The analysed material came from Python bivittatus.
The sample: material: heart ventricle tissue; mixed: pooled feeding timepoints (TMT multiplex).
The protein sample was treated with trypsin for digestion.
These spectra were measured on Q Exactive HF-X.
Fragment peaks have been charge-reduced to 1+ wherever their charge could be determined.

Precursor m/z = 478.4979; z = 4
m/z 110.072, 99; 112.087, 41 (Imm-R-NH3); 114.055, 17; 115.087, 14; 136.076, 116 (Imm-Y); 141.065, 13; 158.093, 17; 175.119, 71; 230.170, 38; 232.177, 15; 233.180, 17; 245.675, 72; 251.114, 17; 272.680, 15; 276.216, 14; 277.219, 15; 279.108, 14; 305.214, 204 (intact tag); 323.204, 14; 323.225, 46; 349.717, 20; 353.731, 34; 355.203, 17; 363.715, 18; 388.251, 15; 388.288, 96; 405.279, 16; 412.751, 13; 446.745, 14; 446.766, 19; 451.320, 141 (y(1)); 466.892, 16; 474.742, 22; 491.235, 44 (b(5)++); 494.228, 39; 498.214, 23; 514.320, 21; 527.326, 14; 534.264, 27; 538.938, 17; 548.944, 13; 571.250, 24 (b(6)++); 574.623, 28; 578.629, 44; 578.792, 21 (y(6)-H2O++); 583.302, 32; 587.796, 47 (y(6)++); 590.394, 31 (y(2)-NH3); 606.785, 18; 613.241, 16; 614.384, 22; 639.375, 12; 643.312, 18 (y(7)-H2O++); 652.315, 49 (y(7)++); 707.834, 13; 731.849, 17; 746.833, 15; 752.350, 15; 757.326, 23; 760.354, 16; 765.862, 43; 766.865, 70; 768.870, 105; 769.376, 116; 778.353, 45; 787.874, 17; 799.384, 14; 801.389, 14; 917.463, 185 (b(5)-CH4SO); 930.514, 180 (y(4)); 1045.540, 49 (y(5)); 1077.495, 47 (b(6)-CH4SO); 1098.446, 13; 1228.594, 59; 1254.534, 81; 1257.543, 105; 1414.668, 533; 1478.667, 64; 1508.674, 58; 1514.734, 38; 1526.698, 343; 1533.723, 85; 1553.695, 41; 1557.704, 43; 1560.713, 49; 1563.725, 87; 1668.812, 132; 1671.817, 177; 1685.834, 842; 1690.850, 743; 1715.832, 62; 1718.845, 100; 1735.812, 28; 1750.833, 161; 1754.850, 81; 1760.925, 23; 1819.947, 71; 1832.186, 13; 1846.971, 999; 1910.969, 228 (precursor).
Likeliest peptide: (+304.21)-M(+15.99)REEDC(+57.02)YRK(+304.21) [0.90]
PTMs: a TMTpro tag on the N-terminus, oxidation on M1, carbamidomethylation on C6 and a TMTpro tag on K9
Molecular formula: C67[13C]14H133N19[15N]4O25S2
Mass error: -0.6 ppm
Source protein: RNA-binding protein 20 (RBM20, A0A9F2REA0)
Location: 278-286
Stretches of unproven order: M1-R2, Y7-R8